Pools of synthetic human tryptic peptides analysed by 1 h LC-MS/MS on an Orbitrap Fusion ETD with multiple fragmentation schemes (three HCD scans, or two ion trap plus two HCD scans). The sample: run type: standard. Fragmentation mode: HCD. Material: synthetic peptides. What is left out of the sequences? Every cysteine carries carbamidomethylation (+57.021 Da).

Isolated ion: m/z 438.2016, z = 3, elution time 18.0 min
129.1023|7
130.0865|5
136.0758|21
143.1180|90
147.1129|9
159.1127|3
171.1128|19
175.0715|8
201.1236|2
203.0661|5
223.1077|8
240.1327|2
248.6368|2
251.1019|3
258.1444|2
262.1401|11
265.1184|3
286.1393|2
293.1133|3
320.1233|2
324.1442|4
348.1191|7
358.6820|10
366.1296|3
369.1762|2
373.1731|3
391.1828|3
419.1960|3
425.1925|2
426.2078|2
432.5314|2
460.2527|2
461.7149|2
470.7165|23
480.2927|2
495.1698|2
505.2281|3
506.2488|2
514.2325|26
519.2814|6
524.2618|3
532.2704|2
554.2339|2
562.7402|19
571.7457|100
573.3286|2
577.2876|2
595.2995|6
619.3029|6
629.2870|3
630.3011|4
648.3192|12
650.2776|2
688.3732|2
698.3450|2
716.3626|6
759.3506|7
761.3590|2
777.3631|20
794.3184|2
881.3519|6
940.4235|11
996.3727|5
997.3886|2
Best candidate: GLDSYEEKEDK
Conf.: 99%
Modifications: none; Formula: C55H85N13O24; Monoisotopic mass: 1311.5830 Da; Error: -0.1 ppm; Measured neutral mass: 1311.583 Da; Order not shown by the fragments: none
Fragment assignments: 129.1023 y1-H2O | 130.0865 y1-NH3 | 136.0758 Imm-Y | 143.1180 a2 | 147.1129 y1 | 171.1128 b2 | 175.0715 DS-CO internal | 203.0661 DS internal | 223.1077 SY-CO internal | 251.1019 SY internal | 258.1444 a3 | 262.1401 y2 | 265.1184 YE-CO internal | 286.1393 b3 | 293.1133 YE internal | 348.1191 DSY-H2O internal | 366.1296 DSY internal | 373.1731 b4 | 391.1828 y3 | 419.1960 y10+++ | 461.7149 b8++ | 470.7165 y7++ | 495.1698 DSYE internal | 505.2281 y8-H2O++ | 514.2325 y8++ | 519.2814 y4 | 562.7402 y9-H2O++ | 571.7457 y9++ | 648.3192 y5 | 759.3506 y6-H2O | 777.3631 y6 | 794.3184 b7 | 940.4235 y7